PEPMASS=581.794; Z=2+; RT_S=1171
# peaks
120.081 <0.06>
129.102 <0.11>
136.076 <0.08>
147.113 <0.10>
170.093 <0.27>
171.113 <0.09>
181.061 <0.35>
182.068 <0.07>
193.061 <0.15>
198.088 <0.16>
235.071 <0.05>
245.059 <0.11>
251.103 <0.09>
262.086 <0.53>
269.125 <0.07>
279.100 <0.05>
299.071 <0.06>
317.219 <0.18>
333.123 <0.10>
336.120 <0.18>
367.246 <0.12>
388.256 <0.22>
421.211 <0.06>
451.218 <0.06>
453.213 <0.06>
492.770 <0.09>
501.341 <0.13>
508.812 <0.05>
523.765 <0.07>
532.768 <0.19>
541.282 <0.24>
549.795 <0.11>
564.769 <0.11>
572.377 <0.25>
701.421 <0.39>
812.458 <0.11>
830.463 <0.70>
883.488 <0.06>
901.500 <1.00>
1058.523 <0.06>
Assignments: [(147.113, "y1 +K"), (317.219, "y3 +GL"), (388.256, "y4 +A"), (501.341, "y5 +L"), (572.377, "y6 +A"), (701.421, "y7 +E"), (830.463, "y8 +E"), (901.500, "y9 +A"), (262.086, "b2 +NM[Oxidation]"), (333.123, "b3 +A"), (129.102, "y1-H2O"), (812.458, "y8-H2O"), (883.488, "y9-H2O"), (198.088, "b2-CH4SO"), (245.059, "b2-NH3"), (269.125, "b3-CH4SO"), (549.795, "precursor-CH4SO++"), (171.113, "internal GL")]
Peptide call: NM[Oxidation]AEEALAGLK
P(correct): 99%
PTMs: oxidation on M2
Elemental formula: C48H83N13O18S
Calculated mass: 1161.5700 Da
Neutral mass: 1161.573 Da
Stretches of unproven order: N1-M2, G9-L10

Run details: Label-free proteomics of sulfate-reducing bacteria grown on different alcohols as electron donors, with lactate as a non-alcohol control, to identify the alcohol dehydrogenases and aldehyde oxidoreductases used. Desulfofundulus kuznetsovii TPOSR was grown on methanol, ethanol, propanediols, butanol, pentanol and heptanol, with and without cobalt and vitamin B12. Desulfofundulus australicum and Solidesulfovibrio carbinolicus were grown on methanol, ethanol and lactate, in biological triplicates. Sample details: organism: Desulfofundulus kuznetsovii; strain: TPOSR; material: cells; genotype: wild type; treatment: electron donor: butanol; dose: 5 mM; medium: sulfate basal medium with cobalt and vitamin B12; time: mid-exponential phase; setting: 55 °C. Cleaved with trypsin. Fragmentation: HCD; instrument: Orbitrap Exploris 480.